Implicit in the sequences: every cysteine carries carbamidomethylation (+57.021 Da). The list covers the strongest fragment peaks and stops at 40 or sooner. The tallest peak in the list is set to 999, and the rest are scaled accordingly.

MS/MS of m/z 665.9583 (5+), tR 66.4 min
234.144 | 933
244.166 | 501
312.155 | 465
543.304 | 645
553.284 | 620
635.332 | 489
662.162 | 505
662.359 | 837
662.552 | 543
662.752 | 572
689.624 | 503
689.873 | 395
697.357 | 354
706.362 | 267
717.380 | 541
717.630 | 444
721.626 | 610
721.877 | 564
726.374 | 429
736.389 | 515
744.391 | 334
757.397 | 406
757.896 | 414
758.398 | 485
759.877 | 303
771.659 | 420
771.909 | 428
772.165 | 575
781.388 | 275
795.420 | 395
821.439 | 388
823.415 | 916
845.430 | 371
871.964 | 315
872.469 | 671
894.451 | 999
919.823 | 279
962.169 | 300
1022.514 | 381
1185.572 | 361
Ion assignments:
- 234.14: y2 +SK
- 635.33: y6
- 736.39: y7 +T
- 823.42: y8 +S
- 894.45: y9 +A
- 1022.51: y10 +Q
- 1185.57: y11 +Y
- 757.40: y14^2 +LSK
- 821.44: y15^2 +K
- 871.96: y16^2 +T
- 312.16: b3-NH3
- 697.36: b7-H2O
- 726.37: b14-H2O^2
- 662.16: p-H2O^5
- 662.36: p-NH3^5
- 757.90: y14^2 M+1
- 758.40: y14^2 M+2
- 872.47: y16^2 M+1
Plausible peptides:
* QISLEGSVKGIQNDLTKLSKYQASTSNTVSK with an M+1 precursor [85%]
* something unlisted [15%]
Modifications: none
Formula: C142H242N40O51
Matched intensity: 50%
Precursor neutral mass: 3324.755 Da (M+1 peak)

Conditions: The sample analysed here came from Homo sapiens. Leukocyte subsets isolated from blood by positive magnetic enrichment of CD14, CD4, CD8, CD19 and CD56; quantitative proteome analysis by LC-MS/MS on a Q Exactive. Proteins were cut into peptides with trypsin. Peptides were fragmented with HCD.